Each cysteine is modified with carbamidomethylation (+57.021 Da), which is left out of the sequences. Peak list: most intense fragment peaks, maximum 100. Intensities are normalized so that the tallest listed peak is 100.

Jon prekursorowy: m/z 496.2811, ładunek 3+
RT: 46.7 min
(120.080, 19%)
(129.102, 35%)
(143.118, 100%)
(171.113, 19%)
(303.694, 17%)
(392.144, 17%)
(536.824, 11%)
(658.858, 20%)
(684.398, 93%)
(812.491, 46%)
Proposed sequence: AVEDFLKGPEILR (90%)
Elemental formula: C68H111N17O20
Theoretical neutral mass: 1485.8191 Da
Intensity explained: 86%
Protein's organism: Amycolatopsis mediterranei
Residues the ladder does not order: A1-V2, E3-D4, F5-L6, G8-R13
Interpreted peaks: immonium F (120.08), a2 (143.12), b2 (171.11), internal EDF (392.14), y9^2+ (536.82), y11^2+ (658.86), y6 (684.40), y7 (812.49)

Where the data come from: Sample organism: Amycolatopsis mediterranei S699. Conditions of this sample: material: cells. The proteins underwent trypsin digestion. For these measurements the instrument was Q Exactive.